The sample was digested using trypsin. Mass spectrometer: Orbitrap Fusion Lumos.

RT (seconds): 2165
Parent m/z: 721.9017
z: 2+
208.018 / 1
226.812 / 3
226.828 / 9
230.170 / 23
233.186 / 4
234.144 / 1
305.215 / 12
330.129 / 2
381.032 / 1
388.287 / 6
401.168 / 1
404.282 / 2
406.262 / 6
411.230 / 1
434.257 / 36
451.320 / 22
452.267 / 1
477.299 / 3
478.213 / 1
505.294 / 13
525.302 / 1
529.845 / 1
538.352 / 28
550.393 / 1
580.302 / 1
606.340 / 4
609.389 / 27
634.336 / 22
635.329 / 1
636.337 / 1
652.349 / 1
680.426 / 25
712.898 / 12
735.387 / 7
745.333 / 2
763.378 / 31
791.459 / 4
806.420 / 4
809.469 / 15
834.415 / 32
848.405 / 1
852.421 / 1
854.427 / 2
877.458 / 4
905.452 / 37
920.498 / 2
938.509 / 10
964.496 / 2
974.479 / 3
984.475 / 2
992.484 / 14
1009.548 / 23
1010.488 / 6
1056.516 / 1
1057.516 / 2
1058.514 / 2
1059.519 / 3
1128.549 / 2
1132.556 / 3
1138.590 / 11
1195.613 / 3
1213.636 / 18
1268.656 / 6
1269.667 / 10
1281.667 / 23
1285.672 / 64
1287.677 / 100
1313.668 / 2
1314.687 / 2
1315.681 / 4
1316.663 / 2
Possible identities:
* [+304.2071]-EAEEAASK[+304.2071] - 0.99
Precursor error: -1.5 ppm
Share of listed intensity explained: 55%
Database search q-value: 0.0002
Explained peaks: intact tag = 305.215; int. AEE = 330.129; int. AEEA = 401.168; a1 = 406.262; b1 = 434.257; y1 = 451.320; a2 = 477.299; b2 = 505.294; y2 = 538.352; a3 = 606.340; y3 = 609.389; b3 = 634.336; y4 = 680.426; p-H2O 2+ = 712.898; a4 = 735.387; b4 = 763.378; y5-H2O = 791.459; a5 = 806.420; y5 = 809.469; b5 = 834.415; a6 = 877.458; b6 = 905.452; y6-H2O = 920.498; y6 = 938.509; a7 = 964.496; b7-H2O = 974.479; b7 = 992.484; y7 = 1009.548